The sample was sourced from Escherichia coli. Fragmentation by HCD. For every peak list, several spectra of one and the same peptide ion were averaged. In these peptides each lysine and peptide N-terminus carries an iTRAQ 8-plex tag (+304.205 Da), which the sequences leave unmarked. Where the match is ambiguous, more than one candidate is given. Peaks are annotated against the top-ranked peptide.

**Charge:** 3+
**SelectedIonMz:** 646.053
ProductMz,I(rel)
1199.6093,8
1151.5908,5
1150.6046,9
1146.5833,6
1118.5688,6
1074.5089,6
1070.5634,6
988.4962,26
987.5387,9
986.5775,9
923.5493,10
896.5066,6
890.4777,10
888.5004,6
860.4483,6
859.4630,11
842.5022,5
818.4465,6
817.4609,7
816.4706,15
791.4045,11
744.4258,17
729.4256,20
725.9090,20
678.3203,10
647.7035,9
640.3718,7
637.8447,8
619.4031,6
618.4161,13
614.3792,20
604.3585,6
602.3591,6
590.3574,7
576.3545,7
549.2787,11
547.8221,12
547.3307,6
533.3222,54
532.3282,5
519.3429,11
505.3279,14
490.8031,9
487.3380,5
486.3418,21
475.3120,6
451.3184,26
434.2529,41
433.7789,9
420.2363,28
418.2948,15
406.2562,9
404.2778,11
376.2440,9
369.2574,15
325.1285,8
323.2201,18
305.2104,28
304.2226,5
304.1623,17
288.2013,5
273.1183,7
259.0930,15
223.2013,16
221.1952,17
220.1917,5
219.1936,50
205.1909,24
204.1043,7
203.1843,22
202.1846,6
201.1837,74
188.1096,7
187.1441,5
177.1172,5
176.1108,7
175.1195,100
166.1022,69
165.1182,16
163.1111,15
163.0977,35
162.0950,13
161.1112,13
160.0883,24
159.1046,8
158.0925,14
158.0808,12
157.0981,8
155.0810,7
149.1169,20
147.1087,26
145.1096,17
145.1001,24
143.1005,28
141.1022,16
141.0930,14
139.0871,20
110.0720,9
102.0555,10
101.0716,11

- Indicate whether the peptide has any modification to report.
  None.

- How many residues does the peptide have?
  Residue count: 12.

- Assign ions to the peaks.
  102.0555 is immonium E | 158.0925 is y_1-NH3 | 175.1195 is y_1 | 288.2013 is y_2 | 305.2104 is intact tag | 369.2574 is b_1²⁺ | 433.7789 is b_2²⁺ | 486.3418 is y_4 | 487.3380 is y_4 iso1 | 490.8031 is b_3²⁺ | 547.8221 is b_4²⁺ | 604.3585 is b_5²⁺ | 640.3718 is precursor-NH3³⁺ | 725.9090 is b_8²⁺ | 729.4256 is y_7 | 816.4706 is b_10-NH3²⁺ | 842.5022 is y_8 | 1070.5634 is y_10 | 1199.6093 is y_11

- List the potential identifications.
  KENNLGADVVLR
Confidence in the match: high